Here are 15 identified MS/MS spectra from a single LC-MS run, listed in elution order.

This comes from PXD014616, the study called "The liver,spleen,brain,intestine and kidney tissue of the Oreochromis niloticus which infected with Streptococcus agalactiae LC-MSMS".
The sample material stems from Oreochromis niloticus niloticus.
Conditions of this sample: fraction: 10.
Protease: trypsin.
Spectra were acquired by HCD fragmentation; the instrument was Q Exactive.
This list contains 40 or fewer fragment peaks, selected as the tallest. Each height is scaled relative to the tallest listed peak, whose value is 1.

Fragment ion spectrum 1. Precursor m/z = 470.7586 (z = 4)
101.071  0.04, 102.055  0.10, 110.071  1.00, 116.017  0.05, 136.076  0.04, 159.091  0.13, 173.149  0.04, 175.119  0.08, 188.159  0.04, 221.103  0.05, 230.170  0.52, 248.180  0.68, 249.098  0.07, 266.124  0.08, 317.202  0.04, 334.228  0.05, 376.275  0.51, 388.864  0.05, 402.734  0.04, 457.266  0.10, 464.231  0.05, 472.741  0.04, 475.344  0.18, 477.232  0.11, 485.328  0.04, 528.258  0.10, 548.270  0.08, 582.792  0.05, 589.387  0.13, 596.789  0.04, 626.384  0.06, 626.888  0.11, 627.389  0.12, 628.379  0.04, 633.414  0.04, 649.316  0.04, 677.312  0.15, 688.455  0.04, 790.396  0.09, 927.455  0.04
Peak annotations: 376.275 = y1 +K(+229.16), 475.344 = y2 +V, 589.387 = y3 +N, 688.455 = y4 +V, 317.202 = b1 +(+229.16)-S, 477.232 = b2 +C(+57.02), 548.270 = b3 +A, 677.312 = b4 +E, 790.396 = b5 +L, 927.455 = b6 +H, 464.231 = b6++, 528.258 = b7++ +Q, 596.789 = b8++ +H, 649.316 = a4, 266.124 = int HQ, 101.071 = immonium Q, 102.055 = immonium E, 110.071 = immonium H, 230.170 = cleaved tag
Top candidate: (+229.16)-SC(+57.02)AELHQHVNVK(+229.16) (0.99)
Mods: a TMT 6/10/11-plex tag on the N-terminus, carbamidomethylation on C2 and a TMT 6/10/11-plex tag on K12
Intensity explained: 63%
Backbone bonds with an ion: 11 of 11
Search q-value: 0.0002

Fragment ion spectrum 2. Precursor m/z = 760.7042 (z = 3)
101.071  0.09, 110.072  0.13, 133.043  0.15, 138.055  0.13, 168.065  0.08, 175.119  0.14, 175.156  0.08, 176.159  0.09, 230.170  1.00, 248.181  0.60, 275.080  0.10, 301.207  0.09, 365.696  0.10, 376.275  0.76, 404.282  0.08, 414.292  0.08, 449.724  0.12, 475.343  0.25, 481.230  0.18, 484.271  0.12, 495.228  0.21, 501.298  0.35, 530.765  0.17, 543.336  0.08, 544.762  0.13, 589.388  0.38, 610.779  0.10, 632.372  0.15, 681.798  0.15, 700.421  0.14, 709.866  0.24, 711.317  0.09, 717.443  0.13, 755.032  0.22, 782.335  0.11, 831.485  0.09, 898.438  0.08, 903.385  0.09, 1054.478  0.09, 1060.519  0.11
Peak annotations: 376.275 = y1 +K(+229.16), 475.343 = y2 +V, 589.388 = y3 +N, 717.443 = y4 +Q, 831.485 = y5 +N, 501.298 = b2 +(+229.16)-RD, 495.228 = b6++, 544.762 = b7++ +V, 681.798 = b9++ +C(+57.02)N, 782.335 = b11++ +SN, 903.385 = b13++ +QN, 700.421 = y4-NH3, 484.271 = b2-NH3, 755.032 = precursor-NH3+++, 275.080 = int C(+57.02)N, 101.071 = immonium Q, 133.043 = immonium C(cam), 230.170 = cleaved tag
Top candidate: (+229.16)-RDPC(+57.02)AC(+57.02)VC(+57.02)NSNQNVK(+229.16) (0.99)
Mods: a TMT 6/10/11-plex tag on the N-terminus, carbamidomethylation on C4, carbamidomethylation on C6, carbamidomethylation on C8 and a TMT 6/10/11-plex tag on K15
Intensity explained: 59%
Backbone bonds with an ion: 9 of 14
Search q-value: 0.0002

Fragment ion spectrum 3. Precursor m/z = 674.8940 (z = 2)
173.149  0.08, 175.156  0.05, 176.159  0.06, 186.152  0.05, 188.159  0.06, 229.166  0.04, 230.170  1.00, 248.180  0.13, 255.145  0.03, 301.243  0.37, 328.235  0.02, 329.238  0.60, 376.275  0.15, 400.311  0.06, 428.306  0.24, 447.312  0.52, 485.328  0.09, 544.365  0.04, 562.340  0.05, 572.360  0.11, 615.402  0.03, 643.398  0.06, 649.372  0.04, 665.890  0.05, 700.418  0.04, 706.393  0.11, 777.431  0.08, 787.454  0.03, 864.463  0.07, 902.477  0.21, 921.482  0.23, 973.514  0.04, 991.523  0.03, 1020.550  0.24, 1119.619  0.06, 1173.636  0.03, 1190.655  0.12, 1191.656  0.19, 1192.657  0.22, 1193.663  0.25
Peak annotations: 376.275 = y1 +K(+229.16), 447.312 = y2 +A, 562.340 = y3 +D, 649.372 = y4 +S, 706.393 = y5 +G, 777.431 = y6 +A, 864.463 = y7 +S, 921.482 = y8 +G, 1020.550 = y9 +V, 329.238 = b1 +(+229.16)-V, 428.306 = b2 +V, 485.328 = b3 +G, 572.360 = b4 +S, 643.398 = b5 +A, 700.418 = b6 +G, 787.454 = b7 +S, 902.477 = b8 +D, 973.514 = b9 +A, 301.243 = a1, 400.311 = a2, 544.365 = a4, 615.402 = a5, 665.890 = precursor-H2O++, 230.170 = cleaved tag
Top candidate: (+229.16)-VVGSAGSDAK(+229.16) (0.99)
Mods: a TMT 6/10/11-plex tag on the N-terminus and a TMT 6/10/11-plex tag on K10
Intensity explained: 76%
Backbone bonds with an ion: 9 of 9
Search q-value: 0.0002

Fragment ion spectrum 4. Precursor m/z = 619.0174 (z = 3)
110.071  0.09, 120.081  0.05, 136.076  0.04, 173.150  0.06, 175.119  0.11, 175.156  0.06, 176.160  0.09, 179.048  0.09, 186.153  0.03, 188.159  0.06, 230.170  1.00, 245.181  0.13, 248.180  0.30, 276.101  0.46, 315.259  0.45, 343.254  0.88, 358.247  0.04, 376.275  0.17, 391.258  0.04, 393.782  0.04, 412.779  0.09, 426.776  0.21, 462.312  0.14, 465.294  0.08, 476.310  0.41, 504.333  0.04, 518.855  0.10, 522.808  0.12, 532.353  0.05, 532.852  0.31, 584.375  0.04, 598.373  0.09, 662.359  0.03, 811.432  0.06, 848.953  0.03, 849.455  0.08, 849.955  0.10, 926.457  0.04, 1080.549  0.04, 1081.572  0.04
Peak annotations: 376.275 = y1 +K(+229.16), 504.333 = y2 +Q, 811.432 = y4 +FC(+57.02), 926.457 = y5 +D, 358.247 = b2++ +(+229.16)-K(+229.16)Q, 465.294 = b4++ +VD, 522.808 = b5++ +D, 120.081 = immonium F, 230.170 = cleaved tag
Top candidate: (+229.16)-K(+229.16)QVDDFC(+57.02)QK(+229.16) (0.90)
Mods: a TMT 6/10/11-plex tag on the N-terminus, a TMT 6/10/11-plex tag on K1, carbamidomethylation on C7 and a TMT 6/10/11-plex tag on K9
Intensity explained: 25%
Backbone bonds with an ion: 5 of 8
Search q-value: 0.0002

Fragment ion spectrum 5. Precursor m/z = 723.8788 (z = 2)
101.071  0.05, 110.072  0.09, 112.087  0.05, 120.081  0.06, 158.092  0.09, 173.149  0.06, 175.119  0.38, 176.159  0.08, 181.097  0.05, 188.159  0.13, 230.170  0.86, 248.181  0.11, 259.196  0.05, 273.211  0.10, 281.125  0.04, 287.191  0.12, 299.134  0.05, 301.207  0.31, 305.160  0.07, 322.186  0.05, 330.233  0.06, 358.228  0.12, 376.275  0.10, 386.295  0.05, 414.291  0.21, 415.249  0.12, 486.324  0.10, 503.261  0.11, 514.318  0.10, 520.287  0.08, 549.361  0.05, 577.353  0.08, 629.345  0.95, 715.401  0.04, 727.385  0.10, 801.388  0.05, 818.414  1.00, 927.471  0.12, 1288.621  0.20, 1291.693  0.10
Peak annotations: 175.119 = y1 +R, 322.186 = y2 +F, 520.287 = y4 +PT, 818.414 = y7 +PSN, 287.191 = b1 +(+229.16)-G, 358.228 = b2 +A, 415.249 = b3 +G, 514.318 = b4 +V, 629.345 = b5 +D, 927.471 = b8 +PSN, 158.092 = y1-NH3, 305.160 = y2-NH3, 503.261 = y4-NH3, 801.388 = y7-NH3, 259.196 = a1, 330.233 = a2, 486.324 = a4, 281.125 = int PSN-H2O, 299.134 = int PSN, 112.087 = immonium R-NH3, 120.081 = immonium F, 230.170 = cleaved tag
Top candidate: (+229.16)-GAGVDPSNPTFR (0.99)
Mods: a TMT 6/10/11-plex tag on the N-terminus
Intensity explained: 71%
Backbone bonds with an ion: 8 of 11
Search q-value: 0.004

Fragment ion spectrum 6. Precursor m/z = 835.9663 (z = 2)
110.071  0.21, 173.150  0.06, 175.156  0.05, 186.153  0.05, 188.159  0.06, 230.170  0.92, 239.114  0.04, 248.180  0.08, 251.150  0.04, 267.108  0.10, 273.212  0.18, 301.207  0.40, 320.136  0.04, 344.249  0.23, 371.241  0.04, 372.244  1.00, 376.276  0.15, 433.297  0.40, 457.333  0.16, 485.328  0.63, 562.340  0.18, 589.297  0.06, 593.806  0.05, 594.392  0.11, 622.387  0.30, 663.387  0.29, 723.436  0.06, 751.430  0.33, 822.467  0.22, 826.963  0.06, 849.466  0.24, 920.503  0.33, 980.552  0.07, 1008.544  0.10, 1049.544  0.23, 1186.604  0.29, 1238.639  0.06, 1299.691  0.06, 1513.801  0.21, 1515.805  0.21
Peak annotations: 376.276 = y1 +K(+229.16), 433.297 = y2 +G, 562.340 = y3 +E, 663.387 = y4 +T, 849.466 = y5 +W, 920.503 = y6 +A, 1049.544 = y7 +E, 1186.604 = y8 +H, 593.806 = y8++, 1299.691 = y9 +I, 301.207 = b1 +(+229.16)-A, 372.244 = b2 +A, 485.328 = b3 +I, 622.387 = b4 +H, 751.430 = b5 +E, 822.467 = b6 +A, 1008.544 = b7 +W, 1238.639 = b9 +TE, 273.212 = a1, 344.249 = a2, 457.333 = a3, 594.392 = a4, 723.436 = a5, 980.552 = a7, 826.963 = precursor-H2O++, 239.114 = int HE-CO, 251.150 = int IH, 267.108 = int HE, 110.071 = immonium H, 230.170 = cleaved tag
Top candidate: (+229.16)-AAIHEAWTEGK(+229.16) (0.99)
Mods: a TMT 6/10/11-plex tag on the N-terminus and a TMT 6/10/11-plex tag on K11
Intensity explained: 90%
Backbone bonds with an ion: 10 of 10
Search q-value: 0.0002

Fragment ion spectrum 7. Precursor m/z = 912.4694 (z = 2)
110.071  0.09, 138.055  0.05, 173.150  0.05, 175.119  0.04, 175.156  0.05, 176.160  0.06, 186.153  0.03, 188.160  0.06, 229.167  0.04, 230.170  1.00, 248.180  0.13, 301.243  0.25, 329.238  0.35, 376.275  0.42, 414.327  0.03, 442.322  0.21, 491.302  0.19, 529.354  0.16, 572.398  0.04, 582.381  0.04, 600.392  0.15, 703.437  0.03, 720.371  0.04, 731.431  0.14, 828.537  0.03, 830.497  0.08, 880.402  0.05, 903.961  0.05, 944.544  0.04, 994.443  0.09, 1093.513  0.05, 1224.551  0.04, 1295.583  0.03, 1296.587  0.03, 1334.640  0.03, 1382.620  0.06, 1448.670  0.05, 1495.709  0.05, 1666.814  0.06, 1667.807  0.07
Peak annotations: 376.275 = y1 +K(+229.16), 491.302 = y2 +D, 720.371 = y4 +ND, 880.402 = y5 +C(+57.02), 994.443 = y6 +N, 1093.513 = y7 +V, 1224.551 = y8 +M, 1295.583 = y9 +A, 1382.620 = y10 +S, 1495.709 = y11 +L, 329.238 = b1 +(+229.16)-V, 442.322 = b2 +L, 529.354 = b3 +S, 600.392 = b4 +A, 731.431 = b5 +M, 830.497 = b6 +V, 944.544 = b7 +N, 1448.670 = b11, 582.381 = b4-H2O, 301.243 = a1, 414.327 = a2, 572.398 = a4, 703.437 = a5, 903.961 = precursor-NH3++, 230.170 = cleaved tag, 1296.587 = y9 M+1
Top candidate: (+229.16)-VLSAMVNC(+57.02)NDDK(+229.16) (0.99)
Mods: a TMT 6/10/11-plex tag on the N-terminus, carbamidomethylation on C8 and a TMT 6/10/11-plex tag on K12
Intensity explained: 83%
Backbone bonds with an ion: 10 of 11
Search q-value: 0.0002

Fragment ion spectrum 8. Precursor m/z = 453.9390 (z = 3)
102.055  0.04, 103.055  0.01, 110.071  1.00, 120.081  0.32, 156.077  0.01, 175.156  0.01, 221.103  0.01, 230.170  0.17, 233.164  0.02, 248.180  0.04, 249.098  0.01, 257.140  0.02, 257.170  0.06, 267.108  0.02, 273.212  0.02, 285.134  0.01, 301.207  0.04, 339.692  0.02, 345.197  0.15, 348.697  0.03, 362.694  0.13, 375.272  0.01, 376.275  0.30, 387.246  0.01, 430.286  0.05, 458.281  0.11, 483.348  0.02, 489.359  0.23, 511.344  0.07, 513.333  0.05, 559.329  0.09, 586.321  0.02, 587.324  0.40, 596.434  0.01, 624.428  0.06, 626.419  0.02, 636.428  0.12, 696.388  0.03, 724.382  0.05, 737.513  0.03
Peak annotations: 376.275 = y1 +K(+229.16), 489.359 = y2 +L, 636.428 = y3 +F, 387.246 = y4++ +H, 345.197 = b1 +(+229.16)-D, 458.281 = b2 +L, 587.324 = b3 +E, 724.382 = b4 +H, 362.694 = b4++, 430.286 = a2, 559.329 = a3, 696.388 = a4, 249.098 = int EH-H2O, 257.140 = int HF-CO, 267.108 = int EH, 285.134 = int HF, 102.055 = immonium E, 110.071 = immonium H, 120.081 = immonium F, 230.170 = cleaved tag
Top candidate: (+229.16)-DLEHFLK(+229.16) (0.99)
Mods: a TMT 6/10/11-plex tag on the N-terminus and a TMT 6/10/11-plex tag on K7
Intensity explained: 85%
Backbone bonds with an ion: 6 of 6
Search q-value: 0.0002

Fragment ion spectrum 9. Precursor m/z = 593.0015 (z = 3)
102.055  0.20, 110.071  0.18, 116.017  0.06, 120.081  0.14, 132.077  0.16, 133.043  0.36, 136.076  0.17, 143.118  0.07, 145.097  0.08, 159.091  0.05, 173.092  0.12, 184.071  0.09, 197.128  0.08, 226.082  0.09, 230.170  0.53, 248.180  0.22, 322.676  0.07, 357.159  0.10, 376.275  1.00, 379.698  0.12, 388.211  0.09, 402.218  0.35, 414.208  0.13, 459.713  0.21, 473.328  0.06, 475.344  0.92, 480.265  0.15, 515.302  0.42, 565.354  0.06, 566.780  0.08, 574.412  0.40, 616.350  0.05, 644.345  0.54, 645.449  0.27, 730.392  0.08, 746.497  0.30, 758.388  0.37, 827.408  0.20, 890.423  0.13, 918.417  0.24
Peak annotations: 376.275 = y1 +K(+229.16), 475.344 = y2 +V, 574.412 = y3 +V, 645.449 = y4 +A, 746.497 = y5 +T, 402.218 = b2 +(+229.16)-GD, 515.302 = b3 +I, 644.345 = b4 +E, 758.388 = b5 +N, 918.417 = b6 +C(+57.02), 616.350 = a4, 730.392 = a5, 890.423 = a6, 145.097 = int TA-CO, 173.092 = int TA, 102.055 = immonium E, 133.043 = immonium C(cam), 230.170 = cleaved tag
Top candidate: (+229.16)-GDIENC(+57.02)LTAVVK(+229.16) (0.99)
Mods: a TMT 6/10/11-plex tag on the N-terminus, carbamidomethylation on C6 and a TMT 6/10/11-plex tag on K12
Intensity explained: 71%
Backbone bonds with an ion: 10 of 11
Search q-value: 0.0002

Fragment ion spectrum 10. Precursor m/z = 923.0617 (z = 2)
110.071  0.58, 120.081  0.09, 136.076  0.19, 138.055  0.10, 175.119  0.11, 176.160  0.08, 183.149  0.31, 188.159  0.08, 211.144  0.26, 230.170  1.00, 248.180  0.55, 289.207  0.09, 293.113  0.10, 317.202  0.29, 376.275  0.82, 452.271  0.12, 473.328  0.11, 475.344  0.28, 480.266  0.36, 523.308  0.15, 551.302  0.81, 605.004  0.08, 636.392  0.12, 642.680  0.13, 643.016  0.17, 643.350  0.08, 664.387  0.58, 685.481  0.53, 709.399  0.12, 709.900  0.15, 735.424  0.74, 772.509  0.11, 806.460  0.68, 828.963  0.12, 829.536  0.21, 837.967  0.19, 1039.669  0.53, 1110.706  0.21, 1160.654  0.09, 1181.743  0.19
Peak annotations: 376.275 = y1 +K(+229.16), 475.344 = y2 +V, 685.481 = y4 +PL, 772.509 = y5 +S, 829.536 = y6 +G, 1039.669 = y8 +PL, 1110.706 = y9 +A, 1181.743 = y10 +A, 317.202 = b1 +(+229.16)-S, 480.266 = b2 +Y, 551.302 = b3 +A, 664.387 = b4 +I, 735.424 = b5 +A, 806.460 = b6 +A, 1160.654 = b10, 289.207 = a1, 452.271 = a2, 523.308 = a3, 636.392 = a4, 183.149 = int PL-CO, 211.144 = int PL, 136.076 = immonium Y, 230.170 = cleaved tag
Top candidate: (+229.16)-SYAIAAPLGSPLVK(+229.16) (0.99)
Mods: a TMT 6/10/11-plex tag on the N-terminus and a TMT 6/10/11-plex tag on K14
Intensity explained: 75%
Backbone bonds with an ion: 11 of 13
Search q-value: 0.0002

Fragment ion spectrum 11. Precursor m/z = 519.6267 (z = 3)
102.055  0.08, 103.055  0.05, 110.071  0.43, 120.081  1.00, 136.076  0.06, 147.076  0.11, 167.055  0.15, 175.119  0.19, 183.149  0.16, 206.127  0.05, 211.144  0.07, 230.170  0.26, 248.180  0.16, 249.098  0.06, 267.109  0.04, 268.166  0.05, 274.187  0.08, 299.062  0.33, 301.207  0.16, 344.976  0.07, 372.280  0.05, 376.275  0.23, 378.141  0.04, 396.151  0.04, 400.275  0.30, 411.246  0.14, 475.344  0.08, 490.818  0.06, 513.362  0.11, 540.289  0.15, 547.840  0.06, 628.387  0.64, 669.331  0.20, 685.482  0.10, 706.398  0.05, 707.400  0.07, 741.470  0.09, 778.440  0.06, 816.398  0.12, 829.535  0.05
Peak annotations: 175.119 = y1 +R, 274.187 = y2 +V, 411.246 = y3 +H, 206.127 = y3++, 540.289 = y4 +E, 669.331 = y5 +E, 816.398 = y6 +F, 301.207 = b1 +(+229.16)-A, 400.275 = b2 +V, 513.362 = b3 +I, 628.387 = b4 +D, 741.470 = b5 +L, 372.280 = a2, 249.098 = int EH-H2O, 267.109 = int EH, 378.141 = int EEH-H2O, 396.151 = int EEH, 102.055 = immonium E, 110.071 = immonium H, 120.081 = immonium F, 230.170 = cleaved tag
Top candidate: (+229.16)-AVIDLFEEHVR (0.99)
Mods: a TMT 6/10/11-plex tag on the N-terminus
Intensity explained: 68%
Backbone bonds with an ion: 10 of 10
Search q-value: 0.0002

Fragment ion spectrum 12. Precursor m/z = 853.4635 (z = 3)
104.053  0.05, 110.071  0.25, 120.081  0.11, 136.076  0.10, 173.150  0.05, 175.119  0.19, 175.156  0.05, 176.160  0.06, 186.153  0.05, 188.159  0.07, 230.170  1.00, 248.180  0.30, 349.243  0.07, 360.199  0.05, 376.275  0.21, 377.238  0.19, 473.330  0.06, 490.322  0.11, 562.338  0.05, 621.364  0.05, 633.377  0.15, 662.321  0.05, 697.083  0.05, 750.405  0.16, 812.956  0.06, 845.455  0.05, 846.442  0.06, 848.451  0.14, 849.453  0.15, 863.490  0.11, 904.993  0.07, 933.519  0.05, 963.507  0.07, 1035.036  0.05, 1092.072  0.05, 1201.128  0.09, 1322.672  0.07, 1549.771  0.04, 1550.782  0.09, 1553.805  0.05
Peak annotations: 376.275 = y1 +K(+229.16), 562.338 = y3 +GE, 633.377 = y4 +A, 849.453 = y6 +TD, 848.451 = y11++, 904.993 = y12++ +L, 1035.036 = y14++ +ME, 377.238 = b1 +(+229.16)-F, 490.322 = b2 +I, 621.364 = b3 +M, 750.405 = b4 +E, 863.490 = b5 +L, 963.507 = b12++, 349.243 = a1, 104.053 = immonium M, 120.081 = immonium F, 136.076 = immonium Y, 230.170 = cleaved tag
Top candidate: (+229.16)-FIMELPNK(+229.16)YDTDAGEK(+229.16) (0.99)
Mods: a TMT 6/10/11-plex tag on the N-terminus, a TMT 6/10/11-plex tag on K8 and a TMT 6/10/11-plex tag on K16
Intensity explained: 61%
Backbone bonds with an ion: 9 of 15
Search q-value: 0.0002

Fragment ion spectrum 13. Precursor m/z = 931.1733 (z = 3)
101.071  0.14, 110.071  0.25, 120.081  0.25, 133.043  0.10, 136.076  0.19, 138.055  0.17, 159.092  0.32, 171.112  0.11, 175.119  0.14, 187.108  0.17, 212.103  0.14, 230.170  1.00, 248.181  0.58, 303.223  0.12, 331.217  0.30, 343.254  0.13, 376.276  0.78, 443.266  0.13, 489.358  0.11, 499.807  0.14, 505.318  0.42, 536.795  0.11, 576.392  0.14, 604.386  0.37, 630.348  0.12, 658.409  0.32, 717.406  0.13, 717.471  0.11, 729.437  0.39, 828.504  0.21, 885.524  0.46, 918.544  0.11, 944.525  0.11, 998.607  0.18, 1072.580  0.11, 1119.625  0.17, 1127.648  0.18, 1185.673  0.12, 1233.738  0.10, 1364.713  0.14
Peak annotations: 376.276 = y1 +K(+229.16), 505.318 = y2 +E, 604.386 = y3 +V, 717.471 = y4 +L, 918.544 = y6 +SN, 1119.625 = y9 +GGS, 1364.713 = y12 +SGT, 343.254 = b1 +(+229.16)-L, 729.437 = b5, 828.504 = b6 +V, 885.524 = b7 +G, 998.607 = b8 +L, 1127.648 = b9 +E, 630.348 = y11-H2O++, 171.112 = int LG, 230.170 = cleaved tag
Top candidate: (+229.16)-LSLGEVGLEGATASGTGGSSNLVEK(+229.16) (0.99)
Mods: a TMT 6/10/11-plex tag on the N-terminus and a TMT 6/10/11-plex tag on K25
Intensity explained: 53%
Backbone bonds with an ion: 13 of 24
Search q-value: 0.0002

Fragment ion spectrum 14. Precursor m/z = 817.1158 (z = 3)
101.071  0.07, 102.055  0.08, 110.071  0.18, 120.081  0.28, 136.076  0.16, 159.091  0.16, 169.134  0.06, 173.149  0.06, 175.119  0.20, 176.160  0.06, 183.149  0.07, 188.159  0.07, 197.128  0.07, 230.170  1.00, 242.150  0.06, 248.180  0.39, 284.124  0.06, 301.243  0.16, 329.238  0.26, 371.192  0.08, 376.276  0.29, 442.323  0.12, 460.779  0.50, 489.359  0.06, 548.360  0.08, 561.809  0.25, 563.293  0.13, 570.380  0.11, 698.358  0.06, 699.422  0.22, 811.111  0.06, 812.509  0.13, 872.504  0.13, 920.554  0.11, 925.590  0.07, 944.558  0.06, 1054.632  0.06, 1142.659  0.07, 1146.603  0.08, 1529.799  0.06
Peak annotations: 175.119 = y1 +R, 563.293 = y5, 920.554 = y6 +K(+229.16), 460.779 = y6++, 561.809 = y8++ +SD, 698.358 = y11++ +TGD, 329.238 = b1 +(+229.16)-V, 442.323 = b2 +L, 570.380 = b3 +Q, 699.422 = b4 +E, 812.509 = b5 +I, 925.590 = b6 +L, 1054.632 = b7 +E, 1529.799 = b12, 301.243 = a1, 811.111 = precursor-H2O+++, 242.150 = int LQ, 371.192 = int LQE, 101.071 = immonium Q, 102.055 = immonium E, 120.081 = immonium F, 230.170 = cleaved tag
Top candidate: (+229.16)-VLQEILETGDSDK(+229.16)PSGFR (0.99)
Mods: a TMT 6/10/11-plex tag on the N-terminus and a TMT 6/10/11-plex tag on K13
Intensity explained: 66%
Backbone bonds with an ion: 11 of 17
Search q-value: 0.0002

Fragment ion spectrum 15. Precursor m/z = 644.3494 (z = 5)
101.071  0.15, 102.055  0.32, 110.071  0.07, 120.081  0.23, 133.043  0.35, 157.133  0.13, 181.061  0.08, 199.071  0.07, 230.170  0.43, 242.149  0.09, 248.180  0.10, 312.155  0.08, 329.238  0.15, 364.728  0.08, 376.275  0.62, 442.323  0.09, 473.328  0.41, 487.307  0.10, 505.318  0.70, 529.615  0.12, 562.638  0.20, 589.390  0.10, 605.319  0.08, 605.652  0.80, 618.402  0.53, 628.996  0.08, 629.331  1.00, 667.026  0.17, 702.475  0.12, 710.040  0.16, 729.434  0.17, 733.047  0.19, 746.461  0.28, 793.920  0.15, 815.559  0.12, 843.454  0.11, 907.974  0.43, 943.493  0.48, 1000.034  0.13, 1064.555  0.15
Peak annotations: 376.275 = y1 +K(+229.16), 505.318 = y2 +E, 618.402 = y3 +L, 746.461 = y4 +Q, 793.920 = b10++, 529.615 = b10+++, 843.454 = b11++ +V, 562.638 = b11+++, 907.974 = b12++ +E, 605.652 = b12+++, 943.493 = b13++ +A, 629.331 = b13+++, 1000.034 = b14++ +L, 667.026 = b14+++, 1064.555 = b15++ +E, 710.040 = b15+++, 487.307 = y2-H2O, 729.434 = y4-NH3, 364.728 = y4-H2O++, 242.149 = int LQ, 101.071 = immonium Q, 102.055 = immonium E, 133.043 = immonium C(cam), 230.170 = cleaved tag
Top candidate: (+229.16)-K(+229.16)PDRDEWGSGVEALEC(+57.02)ALQLEK(+229.16) (0.90)
Mods: a TMT 6/10/11-plex tag on the N-terminus, a TMT 6/10/11-plex tag on K1, carbamidomethylation on C16 and a TMT 6/10/11-plex tag on K22
Intensity explained: 78%
Backbone bonds with an ion: 10 of 21
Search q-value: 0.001